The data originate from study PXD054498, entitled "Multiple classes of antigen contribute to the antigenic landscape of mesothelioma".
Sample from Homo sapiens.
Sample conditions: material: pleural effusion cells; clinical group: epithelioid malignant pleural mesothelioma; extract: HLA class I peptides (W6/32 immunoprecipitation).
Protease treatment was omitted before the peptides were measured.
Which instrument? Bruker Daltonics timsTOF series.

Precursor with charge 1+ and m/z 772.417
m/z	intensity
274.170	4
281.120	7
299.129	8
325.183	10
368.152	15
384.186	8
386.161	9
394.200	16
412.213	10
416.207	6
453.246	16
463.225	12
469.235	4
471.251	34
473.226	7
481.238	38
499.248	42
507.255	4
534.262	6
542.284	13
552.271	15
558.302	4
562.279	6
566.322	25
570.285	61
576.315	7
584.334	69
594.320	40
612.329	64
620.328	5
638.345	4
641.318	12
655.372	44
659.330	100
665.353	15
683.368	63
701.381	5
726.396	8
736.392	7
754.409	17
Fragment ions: 274.170 [y3], 562.279 [y7], 659.330 [y8], 325.183 [b4], 412.213 [b5], 499.248 [b6], 612.329 [b7], 683.368 [b8], 641.318 [y8-H2O], 394.200 [b5-H2O], 481.238 [b6-H2O], 594.320 [b7-H2O], 665.353 [b8-H2O], 471.251 [a6], 584.334 [a7], 655.372 [a8], 754.409 [precursor-H2O], 299.129 [int PGGS], 386.161 [int PGGSS]
Top candidate: LPGGSSLAA - 0.99
Chemical formula: C33H57N9O12
Monoisotopic mass: 771.4127 Da
Explained intensity: 71%
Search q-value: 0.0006
Organism: Homo sapiens
Observed mass: 771.410 Da